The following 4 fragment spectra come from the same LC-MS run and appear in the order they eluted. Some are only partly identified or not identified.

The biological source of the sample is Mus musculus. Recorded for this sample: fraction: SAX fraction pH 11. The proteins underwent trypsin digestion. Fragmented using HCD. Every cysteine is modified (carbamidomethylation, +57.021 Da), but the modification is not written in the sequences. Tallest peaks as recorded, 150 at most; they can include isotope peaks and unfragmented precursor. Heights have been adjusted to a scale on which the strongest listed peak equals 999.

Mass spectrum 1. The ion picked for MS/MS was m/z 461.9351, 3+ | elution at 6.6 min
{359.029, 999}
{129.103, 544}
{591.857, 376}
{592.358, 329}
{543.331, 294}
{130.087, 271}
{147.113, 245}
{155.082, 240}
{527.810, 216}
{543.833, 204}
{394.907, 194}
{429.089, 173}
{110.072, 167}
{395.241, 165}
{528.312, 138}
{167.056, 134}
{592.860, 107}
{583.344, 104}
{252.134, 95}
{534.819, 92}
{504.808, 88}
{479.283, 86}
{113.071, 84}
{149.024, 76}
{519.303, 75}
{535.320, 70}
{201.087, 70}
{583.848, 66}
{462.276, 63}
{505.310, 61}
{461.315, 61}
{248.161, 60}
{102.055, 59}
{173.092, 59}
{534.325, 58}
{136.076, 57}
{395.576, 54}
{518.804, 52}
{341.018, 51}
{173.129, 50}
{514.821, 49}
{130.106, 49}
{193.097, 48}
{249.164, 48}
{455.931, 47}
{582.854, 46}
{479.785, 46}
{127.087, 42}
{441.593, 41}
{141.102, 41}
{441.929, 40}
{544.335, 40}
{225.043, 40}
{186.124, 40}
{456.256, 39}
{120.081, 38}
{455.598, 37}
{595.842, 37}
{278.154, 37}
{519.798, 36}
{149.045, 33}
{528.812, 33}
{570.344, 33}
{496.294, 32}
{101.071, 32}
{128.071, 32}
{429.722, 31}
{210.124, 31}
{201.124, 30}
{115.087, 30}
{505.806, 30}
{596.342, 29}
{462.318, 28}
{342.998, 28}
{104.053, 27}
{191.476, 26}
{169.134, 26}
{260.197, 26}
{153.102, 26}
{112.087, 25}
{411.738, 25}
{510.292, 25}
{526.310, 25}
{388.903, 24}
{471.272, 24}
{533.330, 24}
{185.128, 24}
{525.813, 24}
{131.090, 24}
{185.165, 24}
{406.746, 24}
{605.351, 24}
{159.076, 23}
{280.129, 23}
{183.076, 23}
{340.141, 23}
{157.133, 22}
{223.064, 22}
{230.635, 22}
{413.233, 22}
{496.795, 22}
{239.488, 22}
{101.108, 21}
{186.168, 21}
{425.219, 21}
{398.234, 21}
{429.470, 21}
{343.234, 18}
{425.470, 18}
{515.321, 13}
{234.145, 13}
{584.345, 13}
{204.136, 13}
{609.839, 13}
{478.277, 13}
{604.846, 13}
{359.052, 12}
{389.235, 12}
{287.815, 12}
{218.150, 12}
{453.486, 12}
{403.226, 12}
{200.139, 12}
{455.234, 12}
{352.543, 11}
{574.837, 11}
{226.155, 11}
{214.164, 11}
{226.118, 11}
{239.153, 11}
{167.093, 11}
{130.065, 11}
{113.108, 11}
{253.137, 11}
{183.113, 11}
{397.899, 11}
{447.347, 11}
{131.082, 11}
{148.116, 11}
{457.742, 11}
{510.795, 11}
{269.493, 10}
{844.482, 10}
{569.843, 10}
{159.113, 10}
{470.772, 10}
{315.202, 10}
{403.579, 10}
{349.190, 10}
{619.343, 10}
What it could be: no peptide assigned

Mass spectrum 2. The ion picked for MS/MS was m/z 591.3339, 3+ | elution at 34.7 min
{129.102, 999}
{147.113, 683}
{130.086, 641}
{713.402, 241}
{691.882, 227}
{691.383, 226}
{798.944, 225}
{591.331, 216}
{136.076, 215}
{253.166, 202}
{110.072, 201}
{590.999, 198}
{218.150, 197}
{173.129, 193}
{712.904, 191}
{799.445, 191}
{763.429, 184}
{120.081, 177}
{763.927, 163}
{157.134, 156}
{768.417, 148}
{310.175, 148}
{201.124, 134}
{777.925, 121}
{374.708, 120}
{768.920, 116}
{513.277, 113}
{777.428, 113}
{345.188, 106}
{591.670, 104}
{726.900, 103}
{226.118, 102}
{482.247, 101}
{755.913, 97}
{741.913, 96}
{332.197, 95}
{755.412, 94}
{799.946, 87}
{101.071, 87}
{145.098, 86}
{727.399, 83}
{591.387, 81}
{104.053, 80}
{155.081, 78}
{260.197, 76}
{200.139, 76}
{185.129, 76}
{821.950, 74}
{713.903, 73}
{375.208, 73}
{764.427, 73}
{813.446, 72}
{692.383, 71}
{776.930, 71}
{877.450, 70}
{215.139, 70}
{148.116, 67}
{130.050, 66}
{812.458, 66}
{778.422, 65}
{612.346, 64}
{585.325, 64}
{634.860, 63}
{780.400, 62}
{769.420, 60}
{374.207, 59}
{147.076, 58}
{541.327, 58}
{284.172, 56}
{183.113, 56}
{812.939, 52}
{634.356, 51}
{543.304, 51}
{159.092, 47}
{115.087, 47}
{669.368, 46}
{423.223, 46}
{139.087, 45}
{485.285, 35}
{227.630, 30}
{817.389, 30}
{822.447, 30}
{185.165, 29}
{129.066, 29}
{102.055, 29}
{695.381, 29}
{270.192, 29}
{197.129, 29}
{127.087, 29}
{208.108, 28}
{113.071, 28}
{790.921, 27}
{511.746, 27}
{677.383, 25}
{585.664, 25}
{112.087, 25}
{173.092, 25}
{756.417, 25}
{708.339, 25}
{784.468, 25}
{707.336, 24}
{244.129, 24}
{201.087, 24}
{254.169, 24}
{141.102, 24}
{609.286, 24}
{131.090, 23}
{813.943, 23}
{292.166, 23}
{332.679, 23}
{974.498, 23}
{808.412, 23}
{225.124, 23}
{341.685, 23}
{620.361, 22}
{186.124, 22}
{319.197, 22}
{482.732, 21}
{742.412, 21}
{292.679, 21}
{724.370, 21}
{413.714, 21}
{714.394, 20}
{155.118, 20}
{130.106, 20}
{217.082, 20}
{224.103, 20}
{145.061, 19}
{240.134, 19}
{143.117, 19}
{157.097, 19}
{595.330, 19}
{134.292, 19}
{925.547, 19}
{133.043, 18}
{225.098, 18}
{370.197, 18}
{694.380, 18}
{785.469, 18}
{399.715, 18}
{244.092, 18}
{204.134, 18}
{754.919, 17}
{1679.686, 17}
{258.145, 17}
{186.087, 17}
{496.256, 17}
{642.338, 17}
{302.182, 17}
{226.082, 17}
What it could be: unidentified

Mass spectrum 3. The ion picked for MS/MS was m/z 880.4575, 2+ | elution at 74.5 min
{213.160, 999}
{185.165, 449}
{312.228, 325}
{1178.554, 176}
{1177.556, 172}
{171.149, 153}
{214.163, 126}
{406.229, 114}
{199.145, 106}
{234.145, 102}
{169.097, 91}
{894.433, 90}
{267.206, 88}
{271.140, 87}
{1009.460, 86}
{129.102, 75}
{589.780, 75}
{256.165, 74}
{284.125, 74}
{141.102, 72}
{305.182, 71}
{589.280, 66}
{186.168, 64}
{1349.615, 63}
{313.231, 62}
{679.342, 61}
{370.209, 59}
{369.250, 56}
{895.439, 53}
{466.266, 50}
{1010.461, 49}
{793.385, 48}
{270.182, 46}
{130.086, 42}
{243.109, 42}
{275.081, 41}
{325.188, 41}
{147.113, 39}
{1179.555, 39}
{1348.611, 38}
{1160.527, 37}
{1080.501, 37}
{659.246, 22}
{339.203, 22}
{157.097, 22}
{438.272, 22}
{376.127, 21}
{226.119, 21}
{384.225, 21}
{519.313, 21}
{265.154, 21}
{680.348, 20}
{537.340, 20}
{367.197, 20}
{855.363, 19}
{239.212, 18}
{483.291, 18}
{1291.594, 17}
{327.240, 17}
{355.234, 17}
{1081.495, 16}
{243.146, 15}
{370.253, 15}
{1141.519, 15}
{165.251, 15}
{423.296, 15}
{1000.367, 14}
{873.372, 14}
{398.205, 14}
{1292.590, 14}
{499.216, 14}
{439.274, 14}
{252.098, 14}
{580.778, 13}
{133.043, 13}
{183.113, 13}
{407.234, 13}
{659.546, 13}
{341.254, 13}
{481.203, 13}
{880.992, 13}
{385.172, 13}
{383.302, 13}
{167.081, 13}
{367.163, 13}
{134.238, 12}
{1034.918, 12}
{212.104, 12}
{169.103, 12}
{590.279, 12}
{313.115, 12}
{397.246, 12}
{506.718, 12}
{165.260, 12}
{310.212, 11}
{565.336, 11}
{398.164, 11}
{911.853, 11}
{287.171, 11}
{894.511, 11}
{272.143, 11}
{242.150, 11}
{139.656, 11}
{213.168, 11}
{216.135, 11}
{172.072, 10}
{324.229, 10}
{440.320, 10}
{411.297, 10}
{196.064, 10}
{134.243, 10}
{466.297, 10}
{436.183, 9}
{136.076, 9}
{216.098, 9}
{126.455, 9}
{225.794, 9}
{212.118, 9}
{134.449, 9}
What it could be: unknown

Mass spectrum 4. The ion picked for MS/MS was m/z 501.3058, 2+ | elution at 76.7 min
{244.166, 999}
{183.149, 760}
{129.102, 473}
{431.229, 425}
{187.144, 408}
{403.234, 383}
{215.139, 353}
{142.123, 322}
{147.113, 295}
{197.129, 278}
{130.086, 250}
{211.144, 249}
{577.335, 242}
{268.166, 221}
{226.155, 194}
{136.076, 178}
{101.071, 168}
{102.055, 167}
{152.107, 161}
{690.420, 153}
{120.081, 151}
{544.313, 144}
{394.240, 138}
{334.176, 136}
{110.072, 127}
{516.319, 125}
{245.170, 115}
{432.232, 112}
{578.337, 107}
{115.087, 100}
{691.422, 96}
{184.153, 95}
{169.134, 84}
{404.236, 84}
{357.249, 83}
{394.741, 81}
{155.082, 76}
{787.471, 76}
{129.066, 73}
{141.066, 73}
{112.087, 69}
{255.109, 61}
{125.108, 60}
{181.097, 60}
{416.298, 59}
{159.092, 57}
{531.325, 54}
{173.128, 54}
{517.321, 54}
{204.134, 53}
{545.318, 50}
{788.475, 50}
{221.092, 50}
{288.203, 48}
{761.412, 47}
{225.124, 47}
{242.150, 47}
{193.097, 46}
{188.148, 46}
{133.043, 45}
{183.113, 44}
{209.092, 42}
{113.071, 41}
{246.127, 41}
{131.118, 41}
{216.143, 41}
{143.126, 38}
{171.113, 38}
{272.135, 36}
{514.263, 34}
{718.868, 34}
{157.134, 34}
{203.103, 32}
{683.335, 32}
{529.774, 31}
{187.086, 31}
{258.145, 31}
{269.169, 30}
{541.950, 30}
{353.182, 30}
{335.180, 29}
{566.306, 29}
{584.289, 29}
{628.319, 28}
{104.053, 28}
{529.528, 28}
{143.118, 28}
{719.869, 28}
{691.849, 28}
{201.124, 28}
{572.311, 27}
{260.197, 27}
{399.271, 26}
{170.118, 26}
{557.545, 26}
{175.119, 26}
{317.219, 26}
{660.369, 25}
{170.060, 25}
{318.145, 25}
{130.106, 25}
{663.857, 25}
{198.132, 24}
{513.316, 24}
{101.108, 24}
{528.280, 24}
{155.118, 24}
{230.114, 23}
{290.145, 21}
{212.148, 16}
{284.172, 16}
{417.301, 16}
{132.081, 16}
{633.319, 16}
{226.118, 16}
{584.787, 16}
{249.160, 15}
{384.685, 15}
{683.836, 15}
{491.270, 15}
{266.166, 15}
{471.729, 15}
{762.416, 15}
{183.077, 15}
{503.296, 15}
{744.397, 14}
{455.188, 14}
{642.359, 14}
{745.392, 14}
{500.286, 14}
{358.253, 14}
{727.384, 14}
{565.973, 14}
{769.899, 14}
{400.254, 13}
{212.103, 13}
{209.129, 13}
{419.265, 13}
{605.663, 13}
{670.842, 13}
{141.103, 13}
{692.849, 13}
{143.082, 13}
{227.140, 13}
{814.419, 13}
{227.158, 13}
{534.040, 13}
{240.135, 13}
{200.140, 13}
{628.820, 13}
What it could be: {"LTPIGYIPK": "85%"}
Peaks accounted for: 147.113 is y1+, 244.166 is y2+, 357.249 is y3+, 577.335 is y5+, 690.420 is y6+, 787.471 is y7+, 394.240 is y7++, 215.139 is b2+, 129.102 is y1-H2O+, 130.086 is y1-NH3+, 226.155 is y2-H2O+, 227.140 is y2-NH3+, 197.129 is b2-H2O+, 187.144 is a2+, 268.166 is int(PIG), 334.176 is int(IGY), 431.229 is int(PIGY), 544.313 is int(PIGYI), 101.108 is immonium K, 136.076 is immonium Y, 130.106 is y1-H2O+ 13C, 188.148 is a2+ 13C, 198.132 is b2-H2O+ 13C, 216.143 is b2+ 13C, 227.158 is y2-H2O+ 13C, 245.170 is y2+ 13C, 269.169 is int(PIG) 13C, 335.180 is int(IGY) 13C, 358.253 is y3+ 13C, 394.741 is y7++ 13C, 432.232 is int(PIGY) 13C, 545.318 is int(PIGYI) 13C, 578.337 is y5+ 13C, 691.422 is y6+ 13C, 788.475 is y7+ 13C